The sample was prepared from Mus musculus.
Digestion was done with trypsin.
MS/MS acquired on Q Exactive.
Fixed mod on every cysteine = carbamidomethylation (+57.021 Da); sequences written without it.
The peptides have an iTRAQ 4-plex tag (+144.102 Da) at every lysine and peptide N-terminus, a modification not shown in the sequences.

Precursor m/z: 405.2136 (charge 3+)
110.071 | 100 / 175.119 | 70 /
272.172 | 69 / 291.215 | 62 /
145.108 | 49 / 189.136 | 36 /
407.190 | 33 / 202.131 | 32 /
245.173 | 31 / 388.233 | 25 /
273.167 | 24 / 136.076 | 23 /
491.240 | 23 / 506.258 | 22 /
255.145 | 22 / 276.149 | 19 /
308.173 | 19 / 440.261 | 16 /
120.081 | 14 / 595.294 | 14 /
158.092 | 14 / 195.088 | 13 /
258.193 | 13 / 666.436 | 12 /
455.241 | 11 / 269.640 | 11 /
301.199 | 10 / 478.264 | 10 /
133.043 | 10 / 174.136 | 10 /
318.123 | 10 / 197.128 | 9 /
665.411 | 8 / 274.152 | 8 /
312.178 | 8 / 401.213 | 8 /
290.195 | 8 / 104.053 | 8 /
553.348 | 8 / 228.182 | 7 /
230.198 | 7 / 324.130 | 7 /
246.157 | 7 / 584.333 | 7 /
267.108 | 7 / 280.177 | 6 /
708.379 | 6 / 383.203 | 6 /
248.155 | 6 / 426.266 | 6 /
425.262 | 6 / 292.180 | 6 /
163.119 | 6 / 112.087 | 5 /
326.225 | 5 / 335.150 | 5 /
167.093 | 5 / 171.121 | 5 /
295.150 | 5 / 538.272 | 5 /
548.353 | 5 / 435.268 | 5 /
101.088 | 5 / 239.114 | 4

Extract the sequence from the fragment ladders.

The neutral mass calculated from the precursor m/z 405.2136 and charge 3+ is 1212.619 Da.

The y series is read from the C-terminus and starts from water plus a proton (19.018):
y1 175.119: +156.101 = R
y2 272.172: +97.053 = P
y3 401.213: +129.041 = E
y4 538.272: +137.059 = H
y5 595.294: +57.022 = G
y6 708.379: +113.085 = L/I
Remainder from the last y ion to MH+: 505.25 = a gap (residues unknown)

The b series is read from the N-terminus and starts from a proton (1.007):
b1 276.149: +275.142 = M with the terminal +144.10
b2 407.190: +131.041 = M
b3 506.258: +99.068 = V

Calculated mass 1212.623 Da; matched peptide MMVLGHEPR. Note that the steps do not separate L from I.

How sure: 99%
What each peak is:
110.071: imm H
175.119: y1
272.172: y2
145.108: cleaved tag
407.190: b2
506.258: b3
255.145: y2-NH3
276.149: b1
308.173: int. LGH
595.294: y5
158.092: y1-NH3
195.088: int. GH
269.640: y4++
478.264: a3
401.213: y3
104.053: imm M
324.130: int. GHE
267.108: int. HE
708.379: y6
383.203: y3-H2O
248.155: a1
112.087: imm R-NH3
167.093: int. GH-CO
538.272: y4
239.114: int. HE-CO